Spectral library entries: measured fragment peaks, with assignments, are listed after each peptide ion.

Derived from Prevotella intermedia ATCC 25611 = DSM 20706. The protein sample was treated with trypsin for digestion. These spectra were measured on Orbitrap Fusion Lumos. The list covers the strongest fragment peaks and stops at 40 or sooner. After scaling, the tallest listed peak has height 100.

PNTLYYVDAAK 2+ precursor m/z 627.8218
120.0808	30	?
129.1023	28	y1-H2O
130.0863	14	y1-NH3
136.0758	16	imm. Y
143.1181	18	?
147.1130	35	y1
167.0818	17	?
184.1083	18	a2
186.1240	51	?
204.1345	15	?
212.1034	84	b2
214.1190	56	?
218.1504	18	y2
219.1497	37	?
258.1092	16	internal DAA
285.1565	28	a3
289.1880	29	y3
295.1410	24	b3-H2O
313.1515	59	b3
369.1412	42	?
381.2143	20	?
404.2150	35	y4
485.8015	38	?
503.2842	27	y5
556.3217	94	?
618.8364	28	?
666.3475	59	y6
669.4067	16	?
756.4378	64	?
760.4579	14	?
824.4213	14	?
829.4108	100	y7
869.5220	35	?
942.4944	36	y8
970.5944	66	?
997.5806	30	?
1008.4762	54	?
1041.6321	24	?
1043.5420	52	y9
1157.5853	35	y10
Confidence: confident

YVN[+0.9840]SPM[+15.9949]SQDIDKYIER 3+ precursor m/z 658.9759
129.1022	15	?
136.0756	83	imm. Y
147.1128	14	?
159.0916	10	?
175.1191	12	y1
235.1442	100	a2
263.1390	22	b2
313.1869	9	?
347.1935	10	?
369.1400	9	?
378.1654	9	b3
504.2455	8	?
504.5809	8	?
544.3184	10	?
556.3189	16	?
557.3098	14	?
580.3109	9	y4
649.8479	8	?
708.4069	15	y5
723.8648	33	y12-CH4SO++
755.8647	53	y12++
756.3662	54	y12++ iso1
756.4360	8	?
757.4305	9	?
767.3821	12	y13-CH4SO++
799.3801	20	y13++
816.3824	10	?
823.4343	12	y6
824.8943	26	y14-CH4SO++
847.8890	17	y14-H2O++
856.8945	34	y14++
857.3976	42	y14++ iso1
906.4308	11	y15++
936.5140	13	y7
945.4809	8	?
946.4815	9	?
970.5219	10	?
1051.5439	10	y8
1179.5981	9	y9
1266.6354	22	y10
Confidence: probable